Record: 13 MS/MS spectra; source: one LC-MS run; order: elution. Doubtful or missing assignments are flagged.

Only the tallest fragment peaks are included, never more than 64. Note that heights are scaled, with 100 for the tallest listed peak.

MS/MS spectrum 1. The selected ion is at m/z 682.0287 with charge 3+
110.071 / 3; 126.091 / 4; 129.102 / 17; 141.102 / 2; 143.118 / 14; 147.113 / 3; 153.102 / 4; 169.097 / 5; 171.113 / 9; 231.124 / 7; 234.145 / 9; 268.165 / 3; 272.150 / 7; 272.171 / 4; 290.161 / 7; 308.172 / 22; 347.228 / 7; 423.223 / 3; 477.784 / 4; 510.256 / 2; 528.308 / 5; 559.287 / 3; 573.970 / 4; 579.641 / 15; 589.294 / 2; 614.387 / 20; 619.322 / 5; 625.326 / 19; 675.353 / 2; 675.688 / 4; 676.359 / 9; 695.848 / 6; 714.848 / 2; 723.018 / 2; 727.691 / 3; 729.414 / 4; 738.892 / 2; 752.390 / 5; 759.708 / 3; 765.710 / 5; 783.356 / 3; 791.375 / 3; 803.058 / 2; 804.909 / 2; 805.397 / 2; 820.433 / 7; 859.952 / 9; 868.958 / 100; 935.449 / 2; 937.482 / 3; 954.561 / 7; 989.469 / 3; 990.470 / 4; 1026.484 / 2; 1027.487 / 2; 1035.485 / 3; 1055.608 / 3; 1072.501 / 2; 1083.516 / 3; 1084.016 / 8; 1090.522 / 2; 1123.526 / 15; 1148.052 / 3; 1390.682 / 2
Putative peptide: K[Acetyl]HPPVESGDTPKDPAVISK
Probability: 65%
Could also be: [Acetyl]-KHPPVESGDTPKDPAVISK - 25%
Taxon: Homo sapiens
Peak annotations for the first candidate: 868.96 (y17^2); 308.17 (b2); 614.39 (y6); 625.33 (y18^3); 129.10 (y1-H2O); 579.64 (y17^3); 143.12 (a1); 171.11 (int(AV)); 234.15 (y2); 676.36 (prec-NH3^3); 859.95 (y17-H2O^2); 347.23 (y3); 820.43 (y16^2); 954.56 (y9); 290.16 (b2-H2O); 169.10 (int(PA)); 528.31 (y10^2); 126.09 (Imm-K(ac)-NH3); 729.41 (y7); 477.78 (y9^2); 1055.61 (y10); 989.47 (b9); 147.11 (y1); 268.17 (int(PAV)); 791.38 (b15-NH3^2); 423.22 (int(PPVE)); 110.07 (Imm-H); 937.48 (y18^2); 1090.52 (b10); 141.10 (int(PA-CO)); 510.26 (int(PPVES)); 1072.50 (b10-H2O)

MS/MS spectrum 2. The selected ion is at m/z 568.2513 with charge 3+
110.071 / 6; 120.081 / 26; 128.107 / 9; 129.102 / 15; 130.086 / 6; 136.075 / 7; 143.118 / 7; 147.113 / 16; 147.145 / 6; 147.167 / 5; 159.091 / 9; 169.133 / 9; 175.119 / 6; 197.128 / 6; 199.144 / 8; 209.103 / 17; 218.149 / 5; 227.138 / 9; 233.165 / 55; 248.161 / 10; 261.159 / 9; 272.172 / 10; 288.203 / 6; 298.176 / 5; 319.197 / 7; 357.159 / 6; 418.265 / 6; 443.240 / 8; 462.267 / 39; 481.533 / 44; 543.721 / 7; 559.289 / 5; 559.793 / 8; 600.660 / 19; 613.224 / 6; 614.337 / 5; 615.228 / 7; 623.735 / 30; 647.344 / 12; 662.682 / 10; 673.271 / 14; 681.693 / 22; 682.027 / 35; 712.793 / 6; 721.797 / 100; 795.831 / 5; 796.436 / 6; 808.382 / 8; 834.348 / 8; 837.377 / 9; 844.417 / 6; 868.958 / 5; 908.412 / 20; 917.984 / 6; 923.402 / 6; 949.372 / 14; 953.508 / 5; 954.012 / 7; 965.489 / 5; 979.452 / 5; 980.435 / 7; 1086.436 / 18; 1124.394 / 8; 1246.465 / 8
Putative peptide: LFPVC[Carbamidomethyl]HDSDE[Dehydrated]SDTAK
Probability: 20%
Could also be: LFPVC[Carbamidomethyl]HDSD[Dehydrated]ESDTAK - 15%; LFPVC[Carbamidomethyl]HDSDESD[Dehydrated]TAK - 15%; LFPVC[Carbamidomethyl]HDSDES[Dehydrated]DTAK - 15%
Peak annotations for the first candidate: 721.80 (y13^2); 233.17 (a2); 481.53 (y13^3); 623.74 (y11^2); 120.08 (Imm-F); 1086.44 (y10); 209.10 (y4-NH3^2); 147.11 (y1); 129.10 (y1-H2O); 949.37 (y9); 673.27 (y12^2); 261.16 (b2); 169.13 (int(PV-CO)); 1246.47 (y11); 834.35 (y8); 319.20 (y3); 543.72 (y10^2); 615.23 (y11-NH3^2); 712.79 (y13-H2O^2); 197.13 (int(PV)); 357.16 (int(PVC[Carbamidomethyl])); 130.09 (y1-NH3); 110.07 (Imm-H); 218.15 (y2)

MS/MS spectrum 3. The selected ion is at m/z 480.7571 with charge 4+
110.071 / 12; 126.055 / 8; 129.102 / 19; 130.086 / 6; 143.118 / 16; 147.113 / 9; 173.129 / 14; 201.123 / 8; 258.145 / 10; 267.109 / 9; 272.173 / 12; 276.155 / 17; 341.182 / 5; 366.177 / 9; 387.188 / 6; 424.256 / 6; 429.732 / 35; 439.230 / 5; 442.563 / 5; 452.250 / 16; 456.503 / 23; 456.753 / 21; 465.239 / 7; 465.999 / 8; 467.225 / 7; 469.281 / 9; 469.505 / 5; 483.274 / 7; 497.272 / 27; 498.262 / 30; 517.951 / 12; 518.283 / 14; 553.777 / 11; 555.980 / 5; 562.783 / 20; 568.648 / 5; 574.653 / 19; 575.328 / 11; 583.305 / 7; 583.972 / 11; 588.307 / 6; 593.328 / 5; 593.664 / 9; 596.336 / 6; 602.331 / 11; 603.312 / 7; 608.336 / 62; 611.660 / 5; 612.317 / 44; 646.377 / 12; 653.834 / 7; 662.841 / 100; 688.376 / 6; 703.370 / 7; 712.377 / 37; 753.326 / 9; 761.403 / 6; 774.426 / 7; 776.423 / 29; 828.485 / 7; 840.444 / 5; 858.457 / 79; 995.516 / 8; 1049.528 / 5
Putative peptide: D[Dehydrated]TGIKVTVEHPDKLEEK
Probability: 50%
Could also be: DT[Dehydrated]GIKVTVEHPDKLEEK - 40%
Taxon: Escherichia coli
Peak annotations for the first candidate: 662.84 (y11^2); 858.46 (y7); 608.34 (y16^3); 612.32 (y10^2); 712.38 (y12^2); 429.73 (y7^2); 498.26 (y8^2); 776.42 (y13^2); 497.27 (b5); 456.50 (y16^4); 456.75 (y16^4 isotope); 562.78 (y9^2); 129.10 (y1-H2O); 574.65 (y15^3); 276.16 (y2); 518.28 (y4); 173.13 (int(VT-CO)); 517.95 (y13^3); 646.38 (y5); 110.07 (Imm-H); 553.78 (y9-H2O^2); 258.15 (y2-H2O); 147.11 (y1); 366.18 (int(VEH)); 267.11 (int(EH)); 201.12 (int(VT)); 995.52 (y8); 653.83 (y11-H2O^2); 467.23 (int(TVEH)); 603.31 (y10-H2O^2); 703.37 (y12-H2O^2); 583.31 (int(PDKLE)); 596.34 (b6); 130.09 (y1-NH3); 387.19 (y3-H2O); 761.40 (y6); 840.44 (y7-H2O); 341.18 (int(PDK))

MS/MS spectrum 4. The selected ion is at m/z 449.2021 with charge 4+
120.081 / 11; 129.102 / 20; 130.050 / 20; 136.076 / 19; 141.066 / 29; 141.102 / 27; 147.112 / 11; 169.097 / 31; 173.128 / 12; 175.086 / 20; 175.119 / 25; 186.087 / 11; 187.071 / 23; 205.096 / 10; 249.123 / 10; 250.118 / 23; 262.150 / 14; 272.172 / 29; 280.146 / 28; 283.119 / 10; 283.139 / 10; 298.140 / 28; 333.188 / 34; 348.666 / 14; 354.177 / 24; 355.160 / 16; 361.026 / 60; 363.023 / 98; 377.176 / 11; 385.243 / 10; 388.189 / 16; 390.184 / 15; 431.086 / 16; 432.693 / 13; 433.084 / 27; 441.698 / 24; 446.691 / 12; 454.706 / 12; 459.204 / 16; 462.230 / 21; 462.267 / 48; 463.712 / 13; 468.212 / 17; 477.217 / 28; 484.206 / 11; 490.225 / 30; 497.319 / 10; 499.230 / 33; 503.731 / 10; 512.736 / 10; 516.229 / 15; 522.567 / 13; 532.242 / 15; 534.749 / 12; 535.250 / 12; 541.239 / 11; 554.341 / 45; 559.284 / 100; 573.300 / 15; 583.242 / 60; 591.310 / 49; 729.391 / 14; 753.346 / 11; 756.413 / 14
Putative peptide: GGAPAEGEGAAETLPEASR, carrying an aluminium ion in place of three protons (+23.958 Da) at an undetermined site
Probability: 90%
Taxon: Homo sapiens
Peak annotations: 559.28 (y5); 333.19 (y3); 499.23 (y9^2); 490.23 (y9-H2O^2); 280.15 (y5^2); 298.14 (int(PAE)); 175.12 (y1); 354.18 (b5); 462.23 (y4); 355.16 (int(PAEG)); 262.15 (y2); 463.71 (y8^2); 535.25 (y10^2 isotope); 534.75 (y10^2); 454.71 (y8-H2O^2); 484.21 (int(PAEGE)); 186.09 (b3); 283.14 (b4)

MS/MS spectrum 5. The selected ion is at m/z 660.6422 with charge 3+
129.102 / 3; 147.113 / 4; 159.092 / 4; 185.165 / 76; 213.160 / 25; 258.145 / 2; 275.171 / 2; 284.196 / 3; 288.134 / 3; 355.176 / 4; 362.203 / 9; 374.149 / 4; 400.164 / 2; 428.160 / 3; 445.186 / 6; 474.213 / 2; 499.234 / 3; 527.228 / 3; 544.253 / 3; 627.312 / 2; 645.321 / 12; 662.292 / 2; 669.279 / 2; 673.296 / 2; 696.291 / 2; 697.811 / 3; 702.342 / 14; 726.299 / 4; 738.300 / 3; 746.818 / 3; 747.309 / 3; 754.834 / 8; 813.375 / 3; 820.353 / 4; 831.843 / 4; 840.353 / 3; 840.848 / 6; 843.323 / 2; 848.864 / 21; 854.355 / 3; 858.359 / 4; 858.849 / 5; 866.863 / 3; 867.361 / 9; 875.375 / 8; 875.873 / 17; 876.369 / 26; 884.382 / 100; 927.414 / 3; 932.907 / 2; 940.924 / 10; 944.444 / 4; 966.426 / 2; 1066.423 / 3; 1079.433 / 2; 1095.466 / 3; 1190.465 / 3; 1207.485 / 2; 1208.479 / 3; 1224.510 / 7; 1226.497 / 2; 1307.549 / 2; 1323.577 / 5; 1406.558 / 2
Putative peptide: VIAGMNAVEENQGPGESQK + a sodium ion in place of a proton (+21.982 Da) (site open)
Probability: 90%
Taxon: Homo sapiens
Peak annotations: 884.38 (y17^2); 185.17 (a2); 876.37 (y17-NH3^2 isotope); 213.16 (b2); 848.86 (y16^2); 875.87 (y17-NH3^2); 702.34 (y7); 645.32 (y6); 940.92 (y18^2); 362.20 (y3); 754.83 (y14^2); 875.38 (y17-H2O^2); 1224.51 (y11); 840.85 (y16-NH3^2 isotope); 1323.58 (y12); 820.35 (y15^2); 944.44 (y9); 147.11 (y1); 374.15 (int(AGMN)); 840.35 (y16-NH3^2); 927.41 (y9-NH3); 813.38 (y8-NH3); 1095.47 (y10); 284.20 (b3); 1208.48 (y11-NH3 isotope); 697.81 (y13^2); 129.10 (y1-H2O); 1207.49 (y11-NH3); 627.31 (y6-H2O); 662.29 (y12^2); 258.15 (y2-NH3); 275.17 (y2)

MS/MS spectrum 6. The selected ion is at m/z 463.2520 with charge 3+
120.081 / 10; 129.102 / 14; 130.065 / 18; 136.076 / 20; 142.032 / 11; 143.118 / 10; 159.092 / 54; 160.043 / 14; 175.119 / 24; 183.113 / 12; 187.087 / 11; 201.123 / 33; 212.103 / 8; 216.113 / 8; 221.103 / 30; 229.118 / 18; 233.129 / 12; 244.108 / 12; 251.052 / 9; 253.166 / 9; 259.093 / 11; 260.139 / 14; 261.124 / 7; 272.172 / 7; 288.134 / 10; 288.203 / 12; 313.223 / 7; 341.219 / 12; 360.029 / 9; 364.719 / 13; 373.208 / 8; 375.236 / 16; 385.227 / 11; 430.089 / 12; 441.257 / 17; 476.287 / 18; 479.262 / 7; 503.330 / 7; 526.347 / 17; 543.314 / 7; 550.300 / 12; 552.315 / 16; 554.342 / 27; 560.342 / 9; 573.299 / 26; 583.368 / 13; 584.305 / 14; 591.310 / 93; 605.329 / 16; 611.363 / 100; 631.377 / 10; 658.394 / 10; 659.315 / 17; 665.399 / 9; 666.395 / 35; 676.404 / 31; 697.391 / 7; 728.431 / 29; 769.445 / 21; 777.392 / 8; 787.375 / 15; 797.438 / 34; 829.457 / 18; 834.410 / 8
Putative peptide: [Carbamidomethyl]-LRGGLGWESSLR
Probability: 60%
Peak annotations: 611.36 (b6); 591.31 (y5); 159.09 (Imm-W); 797.44 (b7); 554.34 (b5); 573.30 (y5-H2O); 175.12 (y1); 769.45 (a7); 526.35 (a5); 441.26 (b4); 375.24 (y3); 583.37 (a6); 288.20 (y2); 143.12 (a1); 777.39 (y6); 834.41 (y7)

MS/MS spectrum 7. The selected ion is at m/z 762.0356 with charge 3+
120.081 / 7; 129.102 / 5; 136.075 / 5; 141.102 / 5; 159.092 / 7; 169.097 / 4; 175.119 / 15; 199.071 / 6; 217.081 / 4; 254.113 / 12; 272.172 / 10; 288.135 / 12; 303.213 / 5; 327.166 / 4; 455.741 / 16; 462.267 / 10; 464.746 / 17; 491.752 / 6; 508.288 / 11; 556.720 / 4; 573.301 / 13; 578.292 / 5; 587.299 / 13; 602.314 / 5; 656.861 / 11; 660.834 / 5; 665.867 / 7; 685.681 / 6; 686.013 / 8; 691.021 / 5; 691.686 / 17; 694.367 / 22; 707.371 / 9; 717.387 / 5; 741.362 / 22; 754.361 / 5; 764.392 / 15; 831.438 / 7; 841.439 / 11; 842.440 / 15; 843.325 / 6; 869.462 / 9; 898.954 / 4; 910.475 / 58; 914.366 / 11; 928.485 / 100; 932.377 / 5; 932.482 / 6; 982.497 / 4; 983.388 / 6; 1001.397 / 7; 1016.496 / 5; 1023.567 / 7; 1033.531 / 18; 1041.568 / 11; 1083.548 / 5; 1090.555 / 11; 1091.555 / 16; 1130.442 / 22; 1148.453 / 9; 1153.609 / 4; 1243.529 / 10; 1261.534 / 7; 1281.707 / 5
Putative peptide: no peptide assigned

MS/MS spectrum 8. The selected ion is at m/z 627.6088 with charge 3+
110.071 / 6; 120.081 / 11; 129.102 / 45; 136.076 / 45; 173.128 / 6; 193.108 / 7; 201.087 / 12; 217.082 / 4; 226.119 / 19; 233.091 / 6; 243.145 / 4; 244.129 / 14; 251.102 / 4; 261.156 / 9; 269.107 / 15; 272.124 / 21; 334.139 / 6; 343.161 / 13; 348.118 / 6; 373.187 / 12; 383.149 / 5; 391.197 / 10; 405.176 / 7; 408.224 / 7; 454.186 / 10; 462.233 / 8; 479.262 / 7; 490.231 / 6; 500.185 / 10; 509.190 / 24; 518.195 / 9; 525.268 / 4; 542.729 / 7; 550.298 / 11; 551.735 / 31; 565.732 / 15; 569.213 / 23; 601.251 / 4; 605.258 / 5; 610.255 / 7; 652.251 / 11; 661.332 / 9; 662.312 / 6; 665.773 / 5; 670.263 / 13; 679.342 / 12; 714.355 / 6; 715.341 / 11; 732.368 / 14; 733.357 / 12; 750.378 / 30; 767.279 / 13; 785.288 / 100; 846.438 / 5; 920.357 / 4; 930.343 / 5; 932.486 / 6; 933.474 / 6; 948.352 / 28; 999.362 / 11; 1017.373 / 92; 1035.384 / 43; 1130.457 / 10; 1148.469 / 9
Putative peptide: no reliable match

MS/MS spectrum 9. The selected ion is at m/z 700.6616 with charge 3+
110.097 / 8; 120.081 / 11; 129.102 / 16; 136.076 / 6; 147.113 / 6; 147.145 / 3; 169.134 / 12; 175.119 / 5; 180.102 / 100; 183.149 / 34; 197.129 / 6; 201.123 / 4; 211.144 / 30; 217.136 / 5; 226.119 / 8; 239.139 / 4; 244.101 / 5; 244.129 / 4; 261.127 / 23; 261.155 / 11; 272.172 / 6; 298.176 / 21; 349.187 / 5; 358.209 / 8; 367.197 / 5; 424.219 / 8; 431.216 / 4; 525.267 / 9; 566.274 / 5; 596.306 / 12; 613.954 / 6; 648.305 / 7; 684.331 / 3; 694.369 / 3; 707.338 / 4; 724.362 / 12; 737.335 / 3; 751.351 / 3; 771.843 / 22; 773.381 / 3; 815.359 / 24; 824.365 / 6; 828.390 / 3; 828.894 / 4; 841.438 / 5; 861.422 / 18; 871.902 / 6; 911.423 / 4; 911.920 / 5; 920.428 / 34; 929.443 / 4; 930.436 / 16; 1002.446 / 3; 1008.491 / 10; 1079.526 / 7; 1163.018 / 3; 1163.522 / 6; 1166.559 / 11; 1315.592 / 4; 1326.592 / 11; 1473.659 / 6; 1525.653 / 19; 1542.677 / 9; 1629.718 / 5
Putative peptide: LM[Oxidation]PLSS[Dehydrated]FC[Carbamidomethyl]SAFHQATYNK
Probability: 90%
Chemical formula: C94H138N24O27S2
Calculated mass: 2098.9605 Da
Precursor mass error: +1.2 ppm
Taxon: Homo sapiens
Residues whose order the peaks leave open: L1-M2
Peak annotations: 183.15 (int(PL-CO)); 211.14 (int(PL)); 815.36 (y14^2); 261.13 (b2); 771.84 (y13^2); 298.18 (int(PLS)); 1525.65 (y13-NH3); 861.42 (y7); 129.10 (y1-H2O); 596.31 (y5); 724.36 (y6); 120.08 (Imm-F); 261.16 (y2); 1326.59 (y11); 1166.56 (y10); 1008.49 (y8); 1542.68 (y13); 525.27 (y4); 424.22 (y3); 1079.53 (y9); 136.08 (Imm-Y); 871.90 (y15^2); 613.95 (y16^3); 147.11 (y1); 197.13 (b2-CH4SO); 1473.66 (y12); 911.92 (y16-NH3^2); 1629.72 (y14); 367.20 (int(PLSS[Dehydrated])); 201.12 (int(LS)); 707.34 (y6-NH3); 431.22 (y7^2); 244.13 (y2-NH3); 737.34 (y12^2)

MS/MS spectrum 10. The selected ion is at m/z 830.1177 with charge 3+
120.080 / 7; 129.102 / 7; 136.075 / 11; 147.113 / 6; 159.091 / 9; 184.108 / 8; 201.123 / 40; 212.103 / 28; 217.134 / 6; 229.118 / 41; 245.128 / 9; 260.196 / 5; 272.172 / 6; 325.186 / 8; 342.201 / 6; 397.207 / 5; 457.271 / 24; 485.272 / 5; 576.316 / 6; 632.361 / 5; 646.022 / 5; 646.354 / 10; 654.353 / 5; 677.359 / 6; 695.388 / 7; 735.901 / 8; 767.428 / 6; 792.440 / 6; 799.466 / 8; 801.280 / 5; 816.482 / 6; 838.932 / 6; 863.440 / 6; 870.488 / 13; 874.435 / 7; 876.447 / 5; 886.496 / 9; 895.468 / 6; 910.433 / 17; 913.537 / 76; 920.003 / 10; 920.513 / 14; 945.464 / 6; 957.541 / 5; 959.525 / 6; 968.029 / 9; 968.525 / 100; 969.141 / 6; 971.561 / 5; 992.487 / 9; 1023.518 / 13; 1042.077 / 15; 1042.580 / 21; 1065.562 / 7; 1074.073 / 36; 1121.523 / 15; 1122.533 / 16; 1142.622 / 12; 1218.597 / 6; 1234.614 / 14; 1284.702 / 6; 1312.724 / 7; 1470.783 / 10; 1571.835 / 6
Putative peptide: DLLPNPPK[Acetyl]TWEEIPALDKELK
Probability: 85%
Chemical formula: C115H182N26O35
Calculated mass: 2487.3261 Da
Precursor mass error: +2.1 ppm
Taxon: Escherichia coli
Residues whose order the peaks leave open: D1-L2, P4-N5, P7-K8, E11-I13, A15-L16, D17-E19
Peak annotations: 968.53 (y16^2); 913.54 (y8); 229.12 (b2); 201.12 (a2); 1074.07 (y18^2); 212.10 (int(PN)); 457.27 (y8^2); 920.51 (y15^2 isotope); 920.00 (y15^2); 1470.78 (y12); 159.09 (Imm-W); 735.90 (y12^2); 325.19 (int(LPN)); 184.11 (int(PN-CO)); 1065.56 (y18-NH3^2); 129.10 (y1-H2O); 863.44 (b15-H2O^2); 576.32 (int(PNPPK[Acetyl])); 147.11 (y1); 1571.84 (y13); 959.53 (y16-H2O^2); 677.36 (int(PNPPK[Acetyl]T)); 1284.70 (y11); 816.48 (y7); 342.20 (b3); 260.20 (y2); 397.21 (int(PALD)); 632.36 (y5)

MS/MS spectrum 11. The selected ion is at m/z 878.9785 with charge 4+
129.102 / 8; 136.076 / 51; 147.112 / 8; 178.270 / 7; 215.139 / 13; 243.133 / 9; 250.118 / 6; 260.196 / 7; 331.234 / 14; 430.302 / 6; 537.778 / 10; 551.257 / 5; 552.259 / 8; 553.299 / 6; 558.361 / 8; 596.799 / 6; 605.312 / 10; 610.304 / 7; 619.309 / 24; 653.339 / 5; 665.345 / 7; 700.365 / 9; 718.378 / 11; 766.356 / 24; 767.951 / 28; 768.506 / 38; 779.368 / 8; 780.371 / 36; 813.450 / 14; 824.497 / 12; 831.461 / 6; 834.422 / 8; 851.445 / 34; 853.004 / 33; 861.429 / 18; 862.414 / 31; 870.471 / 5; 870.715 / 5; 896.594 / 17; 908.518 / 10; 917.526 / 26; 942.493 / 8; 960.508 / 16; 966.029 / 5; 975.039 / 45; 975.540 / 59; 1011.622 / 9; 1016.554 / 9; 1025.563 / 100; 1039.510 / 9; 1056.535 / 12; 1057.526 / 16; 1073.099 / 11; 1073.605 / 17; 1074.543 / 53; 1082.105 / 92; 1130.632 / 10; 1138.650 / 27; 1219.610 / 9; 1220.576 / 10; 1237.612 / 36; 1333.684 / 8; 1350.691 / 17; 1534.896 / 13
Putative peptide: ELAKEFLENYLLTDEGLE[Dehydrated]AVNKDKPLGAVALK
Probability: 80%
Peak annotations: 1025.56 (y20^2); 1082.11 (y21^2); 975.54 (y19^2 isotope); 1074.54 (b9); 136.08 (Imm-Y); 975.04 (y19^2); 1237.61 (b10); 853.00 (y17^2); 767.95 (y15^2); 1138.65 (y22^2); 917.53 (y18^2); 619.31 (b10^2); 1350.69 (b11); 896.59 (y9); 1073.61 (y21-H2O^2 isotope); 960.51 (b8); 1057.53 (b9-NH3); 813.45 (b7-H2O); 331.23 (y3); 215.14 (a2); 1534.90 (y15); 824.50 (y16^2); 1056.54 (b9-H2O); 1073.10 (y21-H2O^2); 718.38 (b6); 908.52 (y18-H2O^2); 1220.58 (b10-NH3); 537.78 (b9^2); 1016.55 (y20-H2O^2); 700.37 (b6-H2O); 243.13 (b2); 1219.61 (b10-H2O); 1011.62 (y10); 129.10 (y1-H2O); 942.49 (b8-H2O); 147.11 (y1); 558.36 (y6); 610.30 (b10-H2O^2); 260.20 (y2); 553.30 (b5-H2O); 831.46 (b7); 430.30 (y4); 966.03 (y19-H2O^2)

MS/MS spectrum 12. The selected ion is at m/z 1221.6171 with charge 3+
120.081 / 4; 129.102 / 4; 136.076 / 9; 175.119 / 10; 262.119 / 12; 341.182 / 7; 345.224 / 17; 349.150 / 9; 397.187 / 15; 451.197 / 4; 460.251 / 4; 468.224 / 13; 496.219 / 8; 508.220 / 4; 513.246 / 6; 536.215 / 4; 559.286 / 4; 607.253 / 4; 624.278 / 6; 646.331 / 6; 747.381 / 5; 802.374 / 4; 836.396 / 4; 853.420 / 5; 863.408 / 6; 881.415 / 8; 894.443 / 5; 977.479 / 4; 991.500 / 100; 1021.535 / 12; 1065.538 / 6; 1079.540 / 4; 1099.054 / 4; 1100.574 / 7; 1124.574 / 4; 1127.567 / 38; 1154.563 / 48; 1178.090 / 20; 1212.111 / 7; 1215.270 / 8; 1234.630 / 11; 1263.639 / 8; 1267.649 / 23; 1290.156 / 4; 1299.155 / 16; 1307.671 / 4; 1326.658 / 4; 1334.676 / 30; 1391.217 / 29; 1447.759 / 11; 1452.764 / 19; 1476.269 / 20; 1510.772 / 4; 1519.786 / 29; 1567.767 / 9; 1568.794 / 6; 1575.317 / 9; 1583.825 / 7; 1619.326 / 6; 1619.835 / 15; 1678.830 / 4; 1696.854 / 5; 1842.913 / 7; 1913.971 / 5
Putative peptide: FGGYAQSGLLAEITPDKAFQDK[Carboxymethyl]LYPFTWDAVR
Probability: 40%
Could also be: FGGYAQSGLLAEITPDK[Carboxymethyl]AFQDKLYPFTWDAVR - 20%
Peak annotations for the first candidate: 991.50 (y8); 1154.56 (y9); 1267.65 (y10); 345.22 (y3); 1619.84 (y28^2); 468.22 (a5); 262.12 (b3); 175.12 (y1); 349.15 (int(GGYA)); 136.08 (Imm-Y); 496.22 (b5); 881.42 (b9); 341.18 (int(PDK)); 863.41 (b9-H2O); 624.28 (b6); 1065.54 (b11); 646.33 (y5); 894.44 (y7); 853.42 (a9); 747.38 (y6); 460.25 (y4); 1326.66 (y22-NH3^2); 1307.67 (b13); 977.48 (b10-NH3); 120.08 (Imm-F); 559.29 (int(PDKAF)); 1678.83 (y13-H2O); 607.25 (b6-NH3); 1079.54 (y17^2)

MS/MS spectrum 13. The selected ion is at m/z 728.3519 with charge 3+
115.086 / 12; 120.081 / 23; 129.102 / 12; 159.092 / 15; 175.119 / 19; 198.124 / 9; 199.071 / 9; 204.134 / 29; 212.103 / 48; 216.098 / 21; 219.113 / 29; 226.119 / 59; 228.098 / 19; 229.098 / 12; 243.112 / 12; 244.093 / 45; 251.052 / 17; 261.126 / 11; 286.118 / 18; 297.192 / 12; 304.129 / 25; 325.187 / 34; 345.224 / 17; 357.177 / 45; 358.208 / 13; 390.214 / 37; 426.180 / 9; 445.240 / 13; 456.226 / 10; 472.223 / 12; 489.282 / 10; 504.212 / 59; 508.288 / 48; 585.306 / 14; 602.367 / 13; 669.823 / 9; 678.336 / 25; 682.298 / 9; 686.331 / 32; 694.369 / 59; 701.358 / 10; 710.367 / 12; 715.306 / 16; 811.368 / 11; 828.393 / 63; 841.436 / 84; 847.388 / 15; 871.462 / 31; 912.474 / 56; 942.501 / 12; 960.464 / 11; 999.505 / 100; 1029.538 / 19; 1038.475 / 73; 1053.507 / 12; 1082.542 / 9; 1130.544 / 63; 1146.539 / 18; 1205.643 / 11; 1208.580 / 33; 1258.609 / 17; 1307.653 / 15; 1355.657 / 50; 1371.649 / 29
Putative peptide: [Carbamidomethyl]-GEIM[Oxidation]PNIPQMSAFWYAVR
Probability: 50%
Could also be: GE[Carbamidomethyl]IM[Oxidation]PNIPQMSAFWYAVR - 25%
Peak annotations for the first candidate: 999.51 (y8); 841.44 (y6); 828.39 (b7); 1130.54 (y9); 694.37 (y5); 504.21 (b4); 226.12 (int(PQ)); 912.47 (y7); 1355.66 (y11); 508.29 (y4); 212.10 (int(PN)); 244.09 (b2); 357.18 (b3); 325.19 (int(PNI)); 219.11 (int(AF)); 678.34 (y11^2); 120.08 (Imm-F); 216.10 (a2); 175.12 (y1); 1258.61 (y10); 345.22 (y3); 715.31 (b6); 159.09 (Imm-W); 472.22 (int(IM[Oxidation]PN)); 1053.51 (b9); 811.37 (b7-NH3); 261.13 (int(IM[Oxidation])); 669.82 (y11-NH3^2); 198.12 (int(PQ-CO))

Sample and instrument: The origin of the sample is Homo sapiens. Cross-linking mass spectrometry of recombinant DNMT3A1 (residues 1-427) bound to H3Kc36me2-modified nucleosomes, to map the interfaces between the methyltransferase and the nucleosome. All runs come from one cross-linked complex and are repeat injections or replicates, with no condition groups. DNMT3A1(1-427):H3Kc36me2 nucleosome complex cross-linked with EDC/sulfo-NHS, high-MW SDS-PAGE bands excised, trypsin digested, StageTip desalted; EASY-Spray 50 cm C18 nanoLC, Orbitrap Fusion Lumos, DDA, HCD, high/high acquisition. The protease used was trypsin. For these measurements the instrument was Orbitrap Fusion Lumos.